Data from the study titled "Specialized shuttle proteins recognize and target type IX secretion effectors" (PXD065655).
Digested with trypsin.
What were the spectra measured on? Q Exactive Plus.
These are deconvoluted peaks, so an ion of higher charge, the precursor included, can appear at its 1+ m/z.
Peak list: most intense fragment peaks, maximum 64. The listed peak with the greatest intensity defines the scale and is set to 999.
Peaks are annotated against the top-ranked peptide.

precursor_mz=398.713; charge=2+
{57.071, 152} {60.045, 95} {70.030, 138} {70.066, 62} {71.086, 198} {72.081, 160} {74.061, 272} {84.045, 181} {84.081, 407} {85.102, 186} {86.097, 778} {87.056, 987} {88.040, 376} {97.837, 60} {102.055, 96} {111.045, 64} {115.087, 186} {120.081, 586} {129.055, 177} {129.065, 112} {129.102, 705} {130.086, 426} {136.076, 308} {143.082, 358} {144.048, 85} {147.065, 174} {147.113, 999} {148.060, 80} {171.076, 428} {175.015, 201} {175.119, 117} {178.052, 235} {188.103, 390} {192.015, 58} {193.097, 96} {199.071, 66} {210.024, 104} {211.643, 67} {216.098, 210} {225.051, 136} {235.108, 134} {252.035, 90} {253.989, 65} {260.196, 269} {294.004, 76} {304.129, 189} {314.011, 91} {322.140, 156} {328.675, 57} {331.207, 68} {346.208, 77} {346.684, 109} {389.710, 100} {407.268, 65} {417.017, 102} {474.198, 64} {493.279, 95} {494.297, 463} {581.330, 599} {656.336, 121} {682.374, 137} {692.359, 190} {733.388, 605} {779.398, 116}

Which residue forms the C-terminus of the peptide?
It is lysine (K).

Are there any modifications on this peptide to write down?
None.

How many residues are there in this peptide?
It contains 7 residues.

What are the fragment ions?
y1 147.113
a1 87.056
imm(L/I) 86.097
y1-H2O 129.102
y5 581.330
imm(F) 120.081
y4 494.297
y1-NH3 130.086
imm(K-NH3) 84.081
a2 188.103
imm(T) 74.061
y2 260.196
b2 216.098
int. SSF-H2O 304.129
int. SSF 322.140
y6 682.374
int. SF 235.108
precursor-H2O^2+ 389.710
imm(S) 60.045
b2-NH3 199.071
y3 407.268

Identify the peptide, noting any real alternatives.
NTSSFIK, very strong

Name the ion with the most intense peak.
The peak at m/z 147.113 belongs to y1, i.e. the last residue (K), charge 1+.

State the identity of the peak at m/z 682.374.
The ion at m/z 682.374 is y6, corresponding to the last 6 residues (TSSFIK), charge 1+.

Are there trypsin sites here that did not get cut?
None present.